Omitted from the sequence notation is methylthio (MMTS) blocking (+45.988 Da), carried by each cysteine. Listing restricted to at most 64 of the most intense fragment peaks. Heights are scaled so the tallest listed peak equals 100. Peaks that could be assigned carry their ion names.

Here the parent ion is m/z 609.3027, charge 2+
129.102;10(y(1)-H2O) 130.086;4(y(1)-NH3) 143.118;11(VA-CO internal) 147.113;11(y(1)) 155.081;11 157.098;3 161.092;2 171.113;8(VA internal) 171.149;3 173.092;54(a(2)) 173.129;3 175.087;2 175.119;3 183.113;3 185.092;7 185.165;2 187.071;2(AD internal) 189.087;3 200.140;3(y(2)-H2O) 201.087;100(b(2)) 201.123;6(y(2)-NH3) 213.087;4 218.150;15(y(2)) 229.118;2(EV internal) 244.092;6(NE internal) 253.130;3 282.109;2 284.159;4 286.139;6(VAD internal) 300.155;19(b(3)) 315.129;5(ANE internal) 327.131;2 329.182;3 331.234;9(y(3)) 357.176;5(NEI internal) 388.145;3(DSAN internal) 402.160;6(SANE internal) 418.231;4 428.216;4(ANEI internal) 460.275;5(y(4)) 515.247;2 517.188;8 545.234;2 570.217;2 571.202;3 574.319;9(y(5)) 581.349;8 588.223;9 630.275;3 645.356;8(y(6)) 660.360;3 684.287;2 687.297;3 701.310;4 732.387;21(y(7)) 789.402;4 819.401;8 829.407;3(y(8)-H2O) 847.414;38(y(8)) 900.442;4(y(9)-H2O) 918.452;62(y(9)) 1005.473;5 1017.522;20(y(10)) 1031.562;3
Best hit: AEVADSANEIAK
Probability: 99%
Precursor mass error: -2.2 ppm
Intensity explained: 77%
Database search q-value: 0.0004
From protein: Uncharacterized protein (AXG93_773s1860, A0A176WCI0)
Protein positions: 51-62
Observed mass: 1216.591 Da

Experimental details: Source species: Marchantia polymorpha. Protease used: trypsin. Acquisition: HCD on Orbitrap Exploris 480.